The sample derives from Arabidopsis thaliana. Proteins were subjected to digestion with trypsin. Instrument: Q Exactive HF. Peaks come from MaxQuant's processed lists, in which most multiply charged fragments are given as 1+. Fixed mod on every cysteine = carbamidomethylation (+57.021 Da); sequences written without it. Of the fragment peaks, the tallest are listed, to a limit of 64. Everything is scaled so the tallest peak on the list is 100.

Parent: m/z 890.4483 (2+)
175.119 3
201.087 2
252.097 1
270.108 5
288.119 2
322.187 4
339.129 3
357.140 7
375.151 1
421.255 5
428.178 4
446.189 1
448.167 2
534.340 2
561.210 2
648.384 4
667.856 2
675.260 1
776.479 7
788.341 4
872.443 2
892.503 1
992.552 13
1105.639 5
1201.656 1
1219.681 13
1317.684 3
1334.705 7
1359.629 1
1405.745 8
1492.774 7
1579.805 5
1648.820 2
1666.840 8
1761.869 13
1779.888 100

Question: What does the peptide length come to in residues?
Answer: Length: 16 residues.

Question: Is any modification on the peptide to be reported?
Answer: Yes, it has acetylation on the N-terminus.

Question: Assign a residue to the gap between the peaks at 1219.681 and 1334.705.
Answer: Difference 115.024, in line with aspartate (D) (residue mass 115.027).

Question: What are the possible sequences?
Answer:
- [Acetyl]-ASSSADNLTDKNIVFR (99%)

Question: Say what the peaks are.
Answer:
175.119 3 y1
201.087 2 b2
252.097 1 unknown
270.108 5 b3-H2O
288.119 2 b3
322.187 4 y2
339.129 3 unknown
357.140 7 b4-H2O
375.151 1 b4
421.255 5 y3
428.178 4 b5-H2O
446.189 1 b5
448.167 2 unknown
534.340 2 y4
561.210 2 b6
648.384 4 y5
667.856 2 y11 2+
675.260 1 b7
776.479 7 y6
788.341 4 b8
872.443 2 unknown
892.503 1 unknown
992.552 13 y8
1105.639 5 y9
1201.656 1 unknown
1219.681 13 y10
1317.684 3 y11-NH3
1334.705 7 y11
1359.629 1 b13
1405.745 8 y12
1492.774 7 y13
1579.805 5 y14
1648.820 2 y15-H2O
1666.840 8 y15
1761.869 13 unknown
1779.888 100 p

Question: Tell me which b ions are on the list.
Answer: b2, b3, b4, b5, b6, b7, b8 and b13.

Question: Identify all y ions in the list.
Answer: y1, y2, y3, y4, y5, y6, y8, y9, y10, y11, y12, y13, y14 and y15.